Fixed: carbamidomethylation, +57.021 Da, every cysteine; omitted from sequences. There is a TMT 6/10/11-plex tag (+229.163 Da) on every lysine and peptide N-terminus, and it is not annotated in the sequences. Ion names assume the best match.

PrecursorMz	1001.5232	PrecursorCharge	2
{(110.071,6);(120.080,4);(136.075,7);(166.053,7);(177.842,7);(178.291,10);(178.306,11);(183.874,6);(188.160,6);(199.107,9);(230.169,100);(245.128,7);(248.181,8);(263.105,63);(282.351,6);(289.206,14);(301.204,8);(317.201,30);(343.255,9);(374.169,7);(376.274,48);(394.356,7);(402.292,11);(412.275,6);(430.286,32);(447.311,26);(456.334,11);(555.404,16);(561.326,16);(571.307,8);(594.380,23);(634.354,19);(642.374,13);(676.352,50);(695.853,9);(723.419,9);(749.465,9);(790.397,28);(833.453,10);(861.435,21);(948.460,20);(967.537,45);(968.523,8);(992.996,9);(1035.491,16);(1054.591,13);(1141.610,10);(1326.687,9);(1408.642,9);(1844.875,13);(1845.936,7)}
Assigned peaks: Imm-F at 120.080, tag ion at 230.169, int(PF) at 245.128, a1 at 289.206, b1 at 317.201, int(PFE) at 374.169, y1 at 376.274, a2 at 402.292, b2-H2O at 412.275, b2 at 430.286, y2 at 447.311, b3 at 561.326, y8²⁺ at 571.307, y3 at 594.380, b4 at 676.352, y4 at 723.419, b5 at 790.397, b6 at 861.435, b7 at 948.460, y6 at 967.537, precursor-NH3²⁺ at 992.996, b8 at 1035.491, y7 at 1054.591, y8 at 1141.610, y10 at 1326.687, b11 at 1408.642
Interpretation: SLMDNASSPFEFAK (secure, 99%)
Calculated monoisotopic mass: 2001.0283 Da | Cleavages seen: 12 of 13 | From protein: Intraflagellar transport protein 56 (Ift56, Q8BS45) | Residues: 244-257 | Protein's organism: Mus musculus | Precursor neutral mass: 2001.032 Da | Order not shown by the fragments: P9-F10

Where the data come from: Species in the dataset: Homo sapiens and Mus musculus. Sample details: method: TMT isobaric labelling, high pH reversed-phase fractionation, nanoLC-MS/MS DDA; fraction: fraction 3. The proteins had been digested by trypsin. The experiment used HCD for fragmentation.